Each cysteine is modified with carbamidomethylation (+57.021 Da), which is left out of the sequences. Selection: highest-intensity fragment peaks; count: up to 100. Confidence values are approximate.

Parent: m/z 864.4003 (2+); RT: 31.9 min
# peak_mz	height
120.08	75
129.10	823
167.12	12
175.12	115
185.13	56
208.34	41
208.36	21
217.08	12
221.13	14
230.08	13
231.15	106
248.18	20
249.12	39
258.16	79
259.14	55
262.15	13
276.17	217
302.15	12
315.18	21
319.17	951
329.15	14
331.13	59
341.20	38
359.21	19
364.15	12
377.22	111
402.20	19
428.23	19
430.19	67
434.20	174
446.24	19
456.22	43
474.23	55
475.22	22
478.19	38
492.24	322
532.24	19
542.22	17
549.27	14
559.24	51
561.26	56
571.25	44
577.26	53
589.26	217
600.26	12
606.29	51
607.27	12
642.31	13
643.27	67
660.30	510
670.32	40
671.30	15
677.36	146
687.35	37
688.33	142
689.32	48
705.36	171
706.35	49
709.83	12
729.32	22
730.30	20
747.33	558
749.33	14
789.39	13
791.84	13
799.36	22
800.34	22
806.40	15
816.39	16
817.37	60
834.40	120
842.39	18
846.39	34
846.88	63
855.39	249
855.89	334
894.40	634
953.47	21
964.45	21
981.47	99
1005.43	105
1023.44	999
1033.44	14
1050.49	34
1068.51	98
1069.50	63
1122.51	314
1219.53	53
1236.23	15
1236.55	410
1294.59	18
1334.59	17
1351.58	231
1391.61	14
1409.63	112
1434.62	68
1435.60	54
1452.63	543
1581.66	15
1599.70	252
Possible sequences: {"KFTDNVEFSPEDGSR": "very strong, 99%"}
Modified residues: none
Calculated mass: 1726.7798 Da
Error: +3.6 ppm
Explained intensity: 83%
Backbone bonds with an ion: 13 of 14
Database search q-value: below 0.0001
Observed mass: 1726.786 Da
Annotation:
175.12 → y_1
262.15 → y_2
319.17 → y_3
434.20 → y_4
660.30 → y_6
747.33 → y_7
894.40 → y_8
1023.44 → y_9
1122.51 → y_10
1236.55 → y_11
1351.58 → y_12
1452.63 → y_13
1599.70 → y_14
800.34 → y_14 2+
276.17 → b_2
377.22 → b_3
492.24 → b_4
606.29 → b_5
705.36 → b_6
834.40 → b_7
981.47 → b_8
1068.51 → b_9
1294.59 → b_11
1409.63 → b_12
302.15 → y_3-NH3
643.27 → y_6-NH3
729.32 → y_7-H2O
730.30 → y_7-NH3
1005.43 → y_9-H2O
1219.53 → y_11-NH3
1434.62 → y_13-H2O
1435.60 → y_13-NH3
791.84 → y_14-NH3 2+
258.16 → b_2-H2O
259.14 → b_2-NH3
359.21 → b_3-H2O
474.23 → b_4-H2O
475.22 → b_4-NH3
589.26 → b_5-NH3
687.35 → b_6-H2O
688.33 → b_6-NH3
816.39 → b_7-H2O
817.37 → b_7-NH3
964.45 → b_8-NH3
1050.49 → b_9-H2O
1391.61 → b_12-H2O
248.18 → a_2
677.36 → a_6
953.47 → a_8
855.39 → p-H2O 2+
855.89 → p-NH3 2+
217.08 → int(TD)
221.13 → int(FT-CO)
230.08 → int(DN)
249.12 → int(FT)
329.15 → int(DNV)
331.13 → int(TDN)
364.15 → int(FTD)
430.19 → int(TDNV)
478.19 → int(FTDN)
120.08 → imm. F

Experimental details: Sampled organism(s): Burkholderia sp. H5.7(2011). Sample details: strain: SRS-46; genome: SAMN08567954; material: cells; treatment: untreated (no uranium); dose: 0 µM uranium; time: 1 day; medium: 4 M medium with 0.04% yeast extract. The protease used was trypsin. The measurements were made on Q Exactive.